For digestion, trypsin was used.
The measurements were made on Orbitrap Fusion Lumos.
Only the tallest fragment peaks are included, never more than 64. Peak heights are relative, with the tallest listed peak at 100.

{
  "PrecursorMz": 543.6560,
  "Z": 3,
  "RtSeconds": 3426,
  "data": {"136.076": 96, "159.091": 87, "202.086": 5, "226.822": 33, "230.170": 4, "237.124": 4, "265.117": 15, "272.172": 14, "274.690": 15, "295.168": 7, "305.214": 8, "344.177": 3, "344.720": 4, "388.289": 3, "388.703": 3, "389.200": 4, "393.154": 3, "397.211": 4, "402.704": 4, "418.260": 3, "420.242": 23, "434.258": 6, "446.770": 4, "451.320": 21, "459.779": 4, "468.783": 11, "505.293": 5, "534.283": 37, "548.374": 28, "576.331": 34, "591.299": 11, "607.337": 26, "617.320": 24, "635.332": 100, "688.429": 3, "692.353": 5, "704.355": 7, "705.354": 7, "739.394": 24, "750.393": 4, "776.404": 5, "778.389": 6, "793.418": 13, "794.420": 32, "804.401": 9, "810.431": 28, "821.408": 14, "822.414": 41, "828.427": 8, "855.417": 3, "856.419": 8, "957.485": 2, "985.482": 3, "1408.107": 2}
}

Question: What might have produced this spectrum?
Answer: [TMTpro]-EAAYALGTPK[TMTpro]
Chance of being right: 99%

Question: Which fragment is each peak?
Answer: 136.076 -> imm. Y, 274.690 -> y2++, 305.214 -> intact tag, 344.720 -> y4-H2O++, 434.258 -> b1+, 451.320 -> y1+, 505.293 -> b2+, 548.374 -> y2+, 576.331 -> b3+, 688.429 -> y4-H2O+, 739.394 -> b4+, 810.431 -> b5+

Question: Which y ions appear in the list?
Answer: y1 and y2.